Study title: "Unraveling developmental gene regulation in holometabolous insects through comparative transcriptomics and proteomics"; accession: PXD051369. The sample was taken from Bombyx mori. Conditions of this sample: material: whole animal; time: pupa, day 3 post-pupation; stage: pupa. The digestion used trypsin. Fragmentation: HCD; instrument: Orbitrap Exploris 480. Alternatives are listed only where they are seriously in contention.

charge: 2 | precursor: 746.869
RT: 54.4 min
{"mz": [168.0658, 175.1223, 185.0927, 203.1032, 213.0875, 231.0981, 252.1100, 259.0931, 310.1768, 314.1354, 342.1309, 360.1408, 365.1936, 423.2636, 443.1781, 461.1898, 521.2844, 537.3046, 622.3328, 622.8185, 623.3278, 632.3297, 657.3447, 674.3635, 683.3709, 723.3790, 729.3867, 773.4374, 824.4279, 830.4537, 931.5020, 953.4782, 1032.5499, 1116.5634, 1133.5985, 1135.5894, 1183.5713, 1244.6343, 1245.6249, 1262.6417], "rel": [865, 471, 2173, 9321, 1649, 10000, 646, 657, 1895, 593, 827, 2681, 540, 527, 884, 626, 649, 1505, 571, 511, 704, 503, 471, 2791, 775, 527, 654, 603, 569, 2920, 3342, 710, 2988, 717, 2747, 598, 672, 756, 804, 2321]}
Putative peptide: TEETTTGVHNLYK - confident, 99%
Molecular formula: C64H101N17O24 | Bonds covered: 10 of 12 | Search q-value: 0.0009 | Protein match: Adenosylhomocysteinase (100101173, Q1HPU7) | Protein positions: 153-165 | Taxon: Bombyx mori | Specificity: one end was not made by the enzyme
Fragment ions: 203.1032 (a2) | 213.0875 (b2-H2O) | 231.0981 (b2) | 252.1100 (int. HN) | 259.0931 (int. EE) | 310.1768 (y2) | 342.1309 (b3-H2O) | 360.1408 (b3) | 365.1936 (int. HNL) | 423.2636 (y3) | 443.1781 (b4-H2O) | 461.1898 (b4) | 537.3046 (y4) | 622.8185 (y11-H2O++) | 674.3635 (y5) | 773.4374 (y6) | 830.4537 (y7) | 931.5020 (y8) | 1032.5499 (y9) | 1116.5634 (y10-NH3) | 1133.5985 (y10) | 1183.5713 (b11) | 1244.6343 (y11-H2O) | 1245.6249 (y11-NH3) | 1262.6417 (y11)